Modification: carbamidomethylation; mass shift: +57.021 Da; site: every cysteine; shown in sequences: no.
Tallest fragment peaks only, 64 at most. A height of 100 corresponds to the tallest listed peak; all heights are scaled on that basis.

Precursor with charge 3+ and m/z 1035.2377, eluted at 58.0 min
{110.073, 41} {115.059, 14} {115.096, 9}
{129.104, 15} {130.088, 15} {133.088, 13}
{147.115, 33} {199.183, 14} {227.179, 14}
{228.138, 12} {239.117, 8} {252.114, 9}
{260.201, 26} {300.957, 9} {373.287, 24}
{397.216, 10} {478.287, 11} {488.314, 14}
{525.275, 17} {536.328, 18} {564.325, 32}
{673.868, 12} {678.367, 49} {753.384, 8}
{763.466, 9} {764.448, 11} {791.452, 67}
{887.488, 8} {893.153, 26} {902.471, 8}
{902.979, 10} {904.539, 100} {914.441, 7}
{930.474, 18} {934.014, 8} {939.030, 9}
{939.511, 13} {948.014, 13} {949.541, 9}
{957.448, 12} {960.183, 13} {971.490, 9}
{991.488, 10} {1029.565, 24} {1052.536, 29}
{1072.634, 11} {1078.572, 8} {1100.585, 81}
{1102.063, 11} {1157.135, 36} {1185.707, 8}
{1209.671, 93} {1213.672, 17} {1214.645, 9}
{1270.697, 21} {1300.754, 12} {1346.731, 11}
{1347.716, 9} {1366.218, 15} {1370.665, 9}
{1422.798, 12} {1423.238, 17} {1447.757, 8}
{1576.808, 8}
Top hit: LLAEHNIIPAIDQVETHPYFSQVDLIK (prob. 0.99)
Mods: none
Elemental formula: C143H223N35O42
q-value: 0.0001
From protein: Aldo/keto reductase (ytbE, A0A1D2LK16)
Protein's organism: Brochothrix thermosphacta
Assignments: 904.54 b8 | 1209.67 y10 | 1100.59 y19^2+ | 791.45 b7 | 678.37 b6 | 110.07 imm. H | 1157.14 y20^2+ | 147.12 y1 | 564.33 b5 | 260.20 y2 | 373.29 y3 | 1029.57 parent-NH3^3+ | 1270.70 y22^2+ | 536.33 a5 | 1213.67 y21^2+ | 525.28 int. PAIDQ | 129.10 y1-H2O | 130.09 y1-NH3 | 1366.22 b24^2+ | 199.18 a2 | 227.18 b2 | 488.31 y4 | 939.51 b17-NH3^2+ | 948.01 b17^2+ | 673.87 y11^2+ | 228.14 int. NI | 1300.75 b12 | 764.45 b14^2+ | 1072.63 b10 | 1346.73 y11 | 478.29 int. HNII | 397.22 int. PAID | 902.98 y15^2+ isotope | 949.54 y8 | 252.11 int. HN | 239.12 int. TH | 1576.81 y13 | 1185.71 b11 | 902.47 y15^2+

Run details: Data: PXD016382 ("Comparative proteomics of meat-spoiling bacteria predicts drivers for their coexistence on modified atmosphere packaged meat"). Cleaved with trypsin. Mass spectrometer: Q Exactive HF-X. Fragmentation method: HCD.